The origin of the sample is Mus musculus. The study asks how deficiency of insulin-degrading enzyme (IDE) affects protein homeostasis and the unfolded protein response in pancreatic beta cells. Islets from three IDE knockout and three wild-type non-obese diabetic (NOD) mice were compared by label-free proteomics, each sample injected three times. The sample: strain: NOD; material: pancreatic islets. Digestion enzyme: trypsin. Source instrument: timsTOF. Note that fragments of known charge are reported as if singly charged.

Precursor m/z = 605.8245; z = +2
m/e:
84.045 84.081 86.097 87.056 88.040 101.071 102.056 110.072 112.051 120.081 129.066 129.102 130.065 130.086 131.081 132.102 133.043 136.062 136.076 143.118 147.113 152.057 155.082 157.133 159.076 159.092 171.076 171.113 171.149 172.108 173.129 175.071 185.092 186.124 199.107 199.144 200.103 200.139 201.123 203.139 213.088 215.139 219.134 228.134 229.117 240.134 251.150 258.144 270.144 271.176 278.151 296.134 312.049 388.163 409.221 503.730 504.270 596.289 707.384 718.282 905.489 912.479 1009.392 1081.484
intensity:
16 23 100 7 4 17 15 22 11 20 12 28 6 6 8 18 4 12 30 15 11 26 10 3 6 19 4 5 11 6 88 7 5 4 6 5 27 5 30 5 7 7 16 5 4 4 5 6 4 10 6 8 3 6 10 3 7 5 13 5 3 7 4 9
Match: AGAVGTHLPTSSL
Estimated confidence: 0.99
Runners-up: -
Modifications: none
Chemical formula: C52H87N15O18
Theoretical neutral mass: 1209.6354 Da
Bond coverage: 7 of 12
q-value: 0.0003
Order not shown by the fragments: A1-G2, G5-L8, P9-T10
Fragment annotation:
  86.10 imm L/I
  201.12 y2-H2O
  200.10 b3
  110.07 imm H
  132.10 y1
  101.07 a2
  219.13 y2
  707.38 b8
  129.07 b2
  409.22 internal-GTHL
  296.13 internal-GTH
  504.27 y5
  912.48 y9
  172.11 a3
  258.14 internal-VGT
  228.13 internal-GAV
  240.13 internal-VGT-H2O
  905.49 b10